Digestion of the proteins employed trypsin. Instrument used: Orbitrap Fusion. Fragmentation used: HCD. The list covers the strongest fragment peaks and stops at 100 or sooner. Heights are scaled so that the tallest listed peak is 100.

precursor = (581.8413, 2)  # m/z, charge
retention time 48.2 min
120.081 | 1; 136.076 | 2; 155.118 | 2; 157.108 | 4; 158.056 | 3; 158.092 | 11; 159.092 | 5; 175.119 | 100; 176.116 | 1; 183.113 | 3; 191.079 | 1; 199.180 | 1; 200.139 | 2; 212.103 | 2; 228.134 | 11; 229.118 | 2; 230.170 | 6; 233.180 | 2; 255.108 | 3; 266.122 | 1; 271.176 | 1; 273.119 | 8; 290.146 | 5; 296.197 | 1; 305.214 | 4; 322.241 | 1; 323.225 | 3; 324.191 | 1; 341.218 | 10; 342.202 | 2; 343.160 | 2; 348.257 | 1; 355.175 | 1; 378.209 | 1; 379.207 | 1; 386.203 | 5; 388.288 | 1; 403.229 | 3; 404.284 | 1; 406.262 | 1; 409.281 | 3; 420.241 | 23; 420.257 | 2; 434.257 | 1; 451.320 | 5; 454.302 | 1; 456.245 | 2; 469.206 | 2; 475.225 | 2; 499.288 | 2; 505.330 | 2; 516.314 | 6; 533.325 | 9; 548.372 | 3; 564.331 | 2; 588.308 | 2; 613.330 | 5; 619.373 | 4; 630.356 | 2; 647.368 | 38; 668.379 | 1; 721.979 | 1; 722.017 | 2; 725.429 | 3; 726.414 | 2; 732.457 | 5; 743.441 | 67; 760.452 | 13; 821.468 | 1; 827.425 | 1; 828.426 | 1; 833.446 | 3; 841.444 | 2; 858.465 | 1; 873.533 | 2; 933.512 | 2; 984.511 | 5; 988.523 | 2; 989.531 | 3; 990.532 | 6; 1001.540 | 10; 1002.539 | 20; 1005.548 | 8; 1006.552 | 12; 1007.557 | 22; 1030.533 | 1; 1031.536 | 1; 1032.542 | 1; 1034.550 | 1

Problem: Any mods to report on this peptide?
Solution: Affirmative: a TMTpro tag on the N-terminus.

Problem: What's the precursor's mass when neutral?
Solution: That works out to 1161.668 Da: (m/z − 1.00728) × 2.

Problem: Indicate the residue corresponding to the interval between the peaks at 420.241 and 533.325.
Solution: The step is 113.084; leucine or isoleucine (L/I) has residue mass 113.084 and matches it.

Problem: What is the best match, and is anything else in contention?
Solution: [+304.2071]-DLNLLDR
Probability correct: 99%

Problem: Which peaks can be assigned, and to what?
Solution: y1-H2O = 157.108, y1-NH3 = 158.092, y1 = 175.119, LN-CO internal = 200.139, LN internal = 228.134, LD internal = 229.118, y2-NH3 = 273.119, y2 = 290.146, tag ion = 305.214, LNL internal = 341.218, LLD internal = 342.202, y3-NH3 = 386.203, y3 = 403.229, b1 = 420.241, LNLL internal = 454.302, NLLD internal = 456.245, y4-NH3 = 499.288, a2 = 505.330, y4 = 516.314, b2 = 533.325, y5-NH3 = 613.330, a3 = 619.373, y5 = 630.356, b3 = 647.368, y6-H2O = 725.429, y6-NH3 = 726.414, a4 = 732.457, y6 = 743.441, b4 = 760.452, b5 = 873.533

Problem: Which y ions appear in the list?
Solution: y1, y2, y3, y4, y5 and y6.

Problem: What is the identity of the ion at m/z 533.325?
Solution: Peak m/z 533.325 -> b2: the first 2 residues (DL), charge 1+.

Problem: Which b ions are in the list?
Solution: b1, b2, b3, b4 and b5.

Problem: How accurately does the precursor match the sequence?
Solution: theoretical_mz=581.8412; error=+0.2 ppm.